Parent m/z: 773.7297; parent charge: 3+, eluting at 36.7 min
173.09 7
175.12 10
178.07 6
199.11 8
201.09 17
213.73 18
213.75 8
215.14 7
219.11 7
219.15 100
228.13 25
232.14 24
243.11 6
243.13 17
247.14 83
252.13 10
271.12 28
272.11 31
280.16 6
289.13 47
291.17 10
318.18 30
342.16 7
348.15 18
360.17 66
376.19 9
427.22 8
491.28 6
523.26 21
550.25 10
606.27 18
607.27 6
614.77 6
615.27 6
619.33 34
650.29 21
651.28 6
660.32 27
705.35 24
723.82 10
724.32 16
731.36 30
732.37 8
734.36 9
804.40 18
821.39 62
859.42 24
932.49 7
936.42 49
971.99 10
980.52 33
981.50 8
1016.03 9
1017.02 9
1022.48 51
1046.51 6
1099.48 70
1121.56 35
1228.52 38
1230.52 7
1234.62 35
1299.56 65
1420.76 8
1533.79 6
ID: C[+57.0215]KAPTVENGKLVYQAHFNSR
Confidence: high, 99%
Chemical formula: C101H159N31O30S
Intensity explained: 31%
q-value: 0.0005
From protein: Sushi, von Willebrand factor type A, EGF and pentraxin domain-containing protein 1 (DPMN_153624, A0A9D4J685)
Location: 501-520
Species: Dreissena polymorpha
Precursor neutral mass: 2318.167 Da
Stretches of unproven order: C1-K2, P4-E7, N8-K10, N18-S19
Assigned peaks:
ion	m/z
y1	175.12
b2-H2O	271.12
b2-NH3	272.11
b2	289.13
b3-H2O	342.16
b3	360.17
y3	376.19
y4	523.26
y5	660.32
y6	731.36
y7	859.42
y17-NH3^2	971.99
y18^2	1016.03
y8	1022.48
y9	1121.56
y10	1234.62
y13	1533.79
Apparently also in the isolation window: VFAEYDSDQMKGR (2+), giving y2 232.14, b2 247.14, b3 318.18, y4 491.28, y5 619.33, y6 734.36, y7 821.39, y8 936.42, y9 1099.48, y10 1228.52, y11 1299.56

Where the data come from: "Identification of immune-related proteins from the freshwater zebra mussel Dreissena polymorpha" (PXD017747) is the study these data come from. The biological source of the sample is Dreissena polymorpha. Enzyme: trypsin. The spectra were recorded on Q Exactive HF.